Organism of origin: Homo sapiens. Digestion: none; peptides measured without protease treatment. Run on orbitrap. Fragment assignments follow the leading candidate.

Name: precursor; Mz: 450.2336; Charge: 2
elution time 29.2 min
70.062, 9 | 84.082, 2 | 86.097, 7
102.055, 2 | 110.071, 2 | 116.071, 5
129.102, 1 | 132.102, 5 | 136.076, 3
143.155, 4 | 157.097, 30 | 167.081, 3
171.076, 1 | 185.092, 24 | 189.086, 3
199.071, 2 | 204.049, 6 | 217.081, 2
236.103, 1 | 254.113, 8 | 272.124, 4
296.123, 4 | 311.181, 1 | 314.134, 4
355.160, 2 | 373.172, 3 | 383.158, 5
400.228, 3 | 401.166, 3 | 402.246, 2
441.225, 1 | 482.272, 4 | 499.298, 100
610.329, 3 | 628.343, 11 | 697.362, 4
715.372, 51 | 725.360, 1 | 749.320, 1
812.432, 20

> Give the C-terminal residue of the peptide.
Valine (V).

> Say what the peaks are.
y5 499.30
y7 715.37
a2 157.10
b2 185.09
y8 812.43
y6 628.34
b3-H2O 254.11
b4-H2O 383.16
b3 272.12
y7-H2O 697.36
int PSE 314.13
int PSE-H2O 296.12
y5-NH3 482.27
b4 401.17
int SE-CO 189.09
y6-H2O 610.33
b2-H2O 167.08
a4 373.17
y4 402.25
int SE 217.08
int SE-H2O 199.07
immonium E 102.06
int PGR 311.18
p-H2O 2+ 441.23

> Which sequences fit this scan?
1) SPSEPGRAV	99%

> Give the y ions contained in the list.
y4, y5, y6, y7 and y8.